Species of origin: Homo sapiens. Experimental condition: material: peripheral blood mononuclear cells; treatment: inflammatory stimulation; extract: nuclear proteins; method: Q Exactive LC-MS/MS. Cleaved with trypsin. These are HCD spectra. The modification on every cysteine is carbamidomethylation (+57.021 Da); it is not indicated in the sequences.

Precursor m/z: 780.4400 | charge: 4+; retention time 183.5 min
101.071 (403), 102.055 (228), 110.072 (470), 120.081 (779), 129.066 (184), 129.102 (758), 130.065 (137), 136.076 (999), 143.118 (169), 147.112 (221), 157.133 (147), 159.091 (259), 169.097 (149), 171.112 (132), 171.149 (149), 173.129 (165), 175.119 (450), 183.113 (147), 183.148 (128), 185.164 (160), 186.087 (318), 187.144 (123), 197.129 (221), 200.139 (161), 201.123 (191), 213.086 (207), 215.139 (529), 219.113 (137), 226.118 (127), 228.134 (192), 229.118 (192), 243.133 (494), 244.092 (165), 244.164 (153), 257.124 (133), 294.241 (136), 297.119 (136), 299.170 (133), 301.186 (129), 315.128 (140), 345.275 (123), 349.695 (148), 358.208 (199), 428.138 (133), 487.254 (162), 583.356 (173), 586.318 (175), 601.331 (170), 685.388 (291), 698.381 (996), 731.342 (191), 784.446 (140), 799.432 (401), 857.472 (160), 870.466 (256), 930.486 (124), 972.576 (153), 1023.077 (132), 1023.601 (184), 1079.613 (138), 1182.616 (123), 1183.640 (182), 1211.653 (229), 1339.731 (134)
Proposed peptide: IEANAGQLYLTGVVVLHKDVNVVVVEGGPK as its M+1 isotope
Assignment confidence: probable
PTMs: none | Formula: C141H233N37O42 | Theoretical neutral mass: 3116.7234 Da | Bonds covered: 13 of 29 | Protein match: U4/U6 small nuclear ribonucleoprotein Prp3 (PRPF3, O43395) | Position in protein: 560-589
Matched peaks:
Imm-Y 136.08
y1-H2O 129.10
a2 215.14
b2 243.13
Imm-H 110.07
Imm-Q 101.07
y7 685.39
y12 1211.65
Imm-E 102.06
y1 147.11
y4 358.21
y6 586.32
internal EGG 244.09
y5 487.25
y19^2+ 972.58
y2 244.16
internal EAN 315.13
y8 784.45
y21^2+ 1079.61
internal EAN-H2O 297.12
internal GQL 299.17
internal ANA 257.12
y20^2+ 1023.08
y3 301.19